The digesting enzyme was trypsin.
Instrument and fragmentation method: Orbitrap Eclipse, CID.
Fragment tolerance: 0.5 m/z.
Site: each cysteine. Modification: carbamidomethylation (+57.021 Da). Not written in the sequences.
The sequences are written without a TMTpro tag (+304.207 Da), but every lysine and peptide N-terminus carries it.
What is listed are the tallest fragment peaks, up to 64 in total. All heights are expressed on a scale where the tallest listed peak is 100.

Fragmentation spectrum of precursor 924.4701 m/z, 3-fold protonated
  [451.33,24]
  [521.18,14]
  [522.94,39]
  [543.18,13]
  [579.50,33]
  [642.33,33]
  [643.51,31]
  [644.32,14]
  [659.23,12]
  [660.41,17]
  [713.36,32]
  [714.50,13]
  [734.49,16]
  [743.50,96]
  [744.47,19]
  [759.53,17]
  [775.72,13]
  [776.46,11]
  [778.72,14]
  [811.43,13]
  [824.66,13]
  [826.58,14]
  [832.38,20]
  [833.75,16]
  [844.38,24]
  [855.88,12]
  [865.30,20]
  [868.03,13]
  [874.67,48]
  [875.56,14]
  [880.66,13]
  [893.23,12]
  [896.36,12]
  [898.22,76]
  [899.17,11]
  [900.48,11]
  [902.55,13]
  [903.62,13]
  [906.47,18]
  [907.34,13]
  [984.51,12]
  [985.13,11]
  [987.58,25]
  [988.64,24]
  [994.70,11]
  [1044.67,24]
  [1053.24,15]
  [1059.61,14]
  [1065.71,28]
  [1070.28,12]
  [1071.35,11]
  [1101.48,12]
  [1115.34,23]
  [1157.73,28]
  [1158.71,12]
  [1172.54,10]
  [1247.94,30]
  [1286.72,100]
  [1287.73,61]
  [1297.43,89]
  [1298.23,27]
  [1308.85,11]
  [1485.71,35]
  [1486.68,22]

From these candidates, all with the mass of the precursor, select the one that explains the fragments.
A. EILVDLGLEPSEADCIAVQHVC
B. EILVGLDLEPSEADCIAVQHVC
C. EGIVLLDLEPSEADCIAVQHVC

A, peptide EILVDLGLEPSEADCIAVQHVC.

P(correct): 99%
Fragment ions:
* 1286.72 = b9
* 743.50 = y13²⁺
* 1297.43 = b21²⁺
* 1287.73 = b9+i
* 874.67 = b5
* 522.94 = b7²⁺
* 1485.71 = y13
* 642.33 = y5
* 579.50 = b8²⁺
* 713.36 = y6
* 1247.94 = b20²⁺
* 1065.71 = b17²⁺
* 1157.73 = b8
* 987.58 = b6
* 1044.67 = b7
* 1115.34 = b18²⁺
* 1486.68 = y13+i
* 660.41 = b3
* 759.53 = b4
* 734.49 = y13-H2O²⁺
* 875.56 = b5+i
* 826.58 = y7
* 543.18 = y4
* 714.50 = y6+i
* 1101.48 = y9
* 1158.71 = b8+i
* 1172.54 = y10